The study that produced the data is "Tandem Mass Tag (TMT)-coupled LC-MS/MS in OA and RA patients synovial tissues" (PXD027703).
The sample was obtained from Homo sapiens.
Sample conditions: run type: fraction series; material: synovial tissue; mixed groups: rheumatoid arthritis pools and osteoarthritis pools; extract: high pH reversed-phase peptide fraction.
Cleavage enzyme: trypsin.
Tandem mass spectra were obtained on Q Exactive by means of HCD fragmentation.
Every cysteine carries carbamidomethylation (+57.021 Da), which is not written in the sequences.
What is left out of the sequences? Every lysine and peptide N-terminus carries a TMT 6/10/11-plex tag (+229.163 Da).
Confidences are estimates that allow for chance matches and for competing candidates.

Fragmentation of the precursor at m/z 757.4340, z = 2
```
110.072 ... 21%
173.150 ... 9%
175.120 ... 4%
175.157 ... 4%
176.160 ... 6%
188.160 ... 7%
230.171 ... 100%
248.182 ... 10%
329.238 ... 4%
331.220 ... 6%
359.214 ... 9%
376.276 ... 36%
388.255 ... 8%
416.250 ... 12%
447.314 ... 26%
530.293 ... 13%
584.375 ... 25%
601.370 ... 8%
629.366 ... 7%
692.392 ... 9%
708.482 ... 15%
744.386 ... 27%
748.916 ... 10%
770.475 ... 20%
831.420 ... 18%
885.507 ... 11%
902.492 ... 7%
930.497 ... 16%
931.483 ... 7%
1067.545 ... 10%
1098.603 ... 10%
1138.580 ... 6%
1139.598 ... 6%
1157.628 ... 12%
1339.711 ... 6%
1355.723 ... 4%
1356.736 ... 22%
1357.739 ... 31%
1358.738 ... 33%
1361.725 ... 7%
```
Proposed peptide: WNVDSVHAK (almost certain, 99%)
Elemental formula: C63[13C]8H110N16[15N]2O18
Calculated mass: 1512.8455 Da
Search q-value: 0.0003
Taxon: Homo sapiens
Measured neutral mass: 1512.853 Da
Matched peaks:
* 110.072 = H immonium
* 230.171 = intact tag
* 376.276 = y1
* 388.255 = a1
* 416.250 = b1
* 447.314 = y2
* 530.293 = b2
* 584.375 = y3
* 601.370 = a3
* 629.366 = b3
* 744.386 = b4
* 748.916 = precursor-NH3²⁺
* 770.475 = y5
* 831.420 = b5
* 885.507 = y6
* 902.492 = a6
* 930.497 = b6
* 1067.545 = b7
* 1098.603 = y8
* 1138.580 = b8